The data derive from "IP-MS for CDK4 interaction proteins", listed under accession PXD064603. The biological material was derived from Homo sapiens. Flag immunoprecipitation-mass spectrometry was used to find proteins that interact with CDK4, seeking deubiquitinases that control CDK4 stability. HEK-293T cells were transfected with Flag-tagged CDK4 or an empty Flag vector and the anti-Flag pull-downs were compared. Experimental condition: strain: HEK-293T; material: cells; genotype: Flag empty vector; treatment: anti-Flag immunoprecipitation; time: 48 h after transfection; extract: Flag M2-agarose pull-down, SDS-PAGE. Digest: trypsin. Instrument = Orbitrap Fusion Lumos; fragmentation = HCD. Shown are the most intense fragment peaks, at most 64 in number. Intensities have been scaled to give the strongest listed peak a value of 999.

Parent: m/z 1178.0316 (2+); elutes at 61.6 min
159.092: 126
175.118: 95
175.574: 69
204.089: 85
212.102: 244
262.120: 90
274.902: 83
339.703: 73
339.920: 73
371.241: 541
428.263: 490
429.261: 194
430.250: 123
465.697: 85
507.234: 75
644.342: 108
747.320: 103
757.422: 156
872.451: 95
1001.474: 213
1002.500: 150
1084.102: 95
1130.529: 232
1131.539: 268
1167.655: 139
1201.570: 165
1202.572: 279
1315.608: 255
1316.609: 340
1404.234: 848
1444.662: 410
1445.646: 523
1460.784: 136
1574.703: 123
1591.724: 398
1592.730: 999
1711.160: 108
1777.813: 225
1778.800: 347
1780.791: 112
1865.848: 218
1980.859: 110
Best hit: ASAFNSWFENAEEDLTD[Carbamidomethyl]PVR
Confidence: moderate, 70%
Next best: another sequence or form (very low, 30%)
Observed mass: 2354.049 Da
Annotation: y1 175.118; y3 371.241; y5 644.342; y6 757.422; y7 872.451; y8 1001.474; y9 1130.529; y10 1201.570; y11 1315.608; y12 1444.662; y13 1591.724; y14 1777.813; y13-NH3 1574.703; b3-H2O 212.102; b7-NH3 747.320; immonium W 159.092; y9 M+1 1131.539; y11 M+1 1316.609